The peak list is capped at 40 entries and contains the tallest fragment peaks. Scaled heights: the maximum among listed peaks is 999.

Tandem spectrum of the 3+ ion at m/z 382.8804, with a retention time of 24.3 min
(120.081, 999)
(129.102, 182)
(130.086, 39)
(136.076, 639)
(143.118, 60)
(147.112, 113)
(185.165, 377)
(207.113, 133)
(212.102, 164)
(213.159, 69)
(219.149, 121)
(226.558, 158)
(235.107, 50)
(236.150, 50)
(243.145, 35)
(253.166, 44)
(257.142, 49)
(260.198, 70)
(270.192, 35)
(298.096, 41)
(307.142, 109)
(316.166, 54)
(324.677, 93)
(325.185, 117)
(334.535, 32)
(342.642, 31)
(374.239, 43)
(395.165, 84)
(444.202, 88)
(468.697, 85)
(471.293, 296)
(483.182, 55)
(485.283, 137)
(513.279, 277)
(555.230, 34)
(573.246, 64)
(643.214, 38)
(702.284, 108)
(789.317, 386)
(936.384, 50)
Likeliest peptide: LRNEYPNLK
Match probability: 99%
Theoretical neutral mass: 1145.6193 Da
Precursor mass error: +0.1 ppm
Explained intensity: 37%
Bonds covered: 6 of 8
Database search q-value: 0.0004
From protein: Aldose 1-epimerase (Ferpe_1907, H9UEL3)
Order taken from the database: L1-R2, N3-E4
Explained peaks:
129.102,y1-H2O
130.086,y1-NH3
136.076,immonium Y
147.112,y1
236.150,y4^2+
253.166,b2-NH3
257.142,b4^2+
260.198,y2
270.192,b2
325.185,int. PNL
374.239,y3
471.293,y4
485.283,a4
513.279,b4
Likely co-fragmented peptide: LVFSEEHC(+57.02)K, charge 3, m/z 383.52; its peaks: b2 213.159, y2 307.142, y3 444.202, y4 573.246, y5 702.284, y6 789.317, y7 936.384

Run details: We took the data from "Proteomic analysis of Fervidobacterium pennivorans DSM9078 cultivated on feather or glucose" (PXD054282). The sample originates from Fervidobacterium pennivorans DSM 9078. Sample conditions: strain: DSM 9078; genome: CP003260. The protein sample was treated with trypsin for digestion. Mass spectrometer used: Orbitrap Exploris 480.